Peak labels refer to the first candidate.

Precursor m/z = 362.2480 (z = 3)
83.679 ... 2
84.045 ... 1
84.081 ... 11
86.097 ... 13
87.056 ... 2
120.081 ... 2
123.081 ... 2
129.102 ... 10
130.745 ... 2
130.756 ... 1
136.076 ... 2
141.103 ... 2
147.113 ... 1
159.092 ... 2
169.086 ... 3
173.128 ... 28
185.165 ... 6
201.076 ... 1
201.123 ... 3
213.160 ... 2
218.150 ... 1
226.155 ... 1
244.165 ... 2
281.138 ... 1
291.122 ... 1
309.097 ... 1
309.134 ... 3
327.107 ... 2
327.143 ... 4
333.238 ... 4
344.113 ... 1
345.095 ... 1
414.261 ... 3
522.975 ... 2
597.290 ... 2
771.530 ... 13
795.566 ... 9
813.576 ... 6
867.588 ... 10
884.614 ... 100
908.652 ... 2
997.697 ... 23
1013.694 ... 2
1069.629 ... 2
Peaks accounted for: 147.113 y1 +K, 813.576 y6, 884.614 y7 +A, 997.697 y8 +I, 333.238 y8^3, 201.123 b2 +SI, 129.102 y1-18, 867.588 y7-17, 173.128 a2, 244.165 a3, 84.081 immonium K-17, 86.097 immonium L/I
ID: SIAKIIRRK
Chance of being right: 0.75
Alternatives: SLLRRKLAK, 0.10; SLLKRLRKA, 0.05
Different peptides fit this precursor.
Neutral mass: 1083.722 Da

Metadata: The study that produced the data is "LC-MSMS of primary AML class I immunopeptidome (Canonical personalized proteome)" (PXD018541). organism=Homo sapiens. Was there a digestion step? No, the peptides were measured without protease treatment. What were the spectra measured on? Q Exactive HF.